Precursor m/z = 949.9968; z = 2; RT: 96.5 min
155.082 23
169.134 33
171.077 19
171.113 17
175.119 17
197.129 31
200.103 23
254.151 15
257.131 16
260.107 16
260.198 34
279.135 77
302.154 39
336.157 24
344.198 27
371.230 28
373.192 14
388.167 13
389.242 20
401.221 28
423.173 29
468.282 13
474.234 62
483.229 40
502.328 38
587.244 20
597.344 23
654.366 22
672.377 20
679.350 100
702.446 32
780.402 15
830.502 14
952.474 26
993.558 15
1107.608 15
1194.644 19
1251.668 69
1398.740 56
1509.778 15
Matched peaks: 171.113 b2, 200.103 internal-AQ, 260.107 internal-GMA, 260.198 y2, 302.154 b3, 371.230 y3-H2O, 373.192 b4, 388.167 internal-GMAQ, 389.242 y3, 502.328 y4, 702.446 y6, 830.502 y7, 993.558 y8, 1107.608 y9, 1194.644 y10, 1251.668 y11, 1398.740 y12, 1509.778 y13-NH3
Best candidate: IGMAQFGSNYQSIIELK, 0.90
PTMs: none; Molecular formula: C85H135N21O26S; Error: +9.6 ppm; Protein's organism: Homo sapiens; Precursor neutral mass: 1897.979 Da; Stretches of unproven order: I1-G2, S12-I13, L16-K17

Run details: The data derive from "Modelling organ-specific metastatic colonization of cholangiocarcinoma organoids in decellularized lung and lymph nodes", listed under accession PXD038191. The origin of the sample is Homo sapiens. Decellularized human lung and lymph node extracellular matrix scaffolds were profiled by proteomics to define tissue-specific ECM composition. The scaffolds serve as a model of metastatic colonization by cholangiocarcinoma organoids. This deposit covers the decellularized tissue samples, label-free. Conditions of this sample: material: decellularized lung tissue. The enzyme used for digestion was trypsin. Mass spectrometer Orbitrap Fusion Lumos, fragmentation HCD.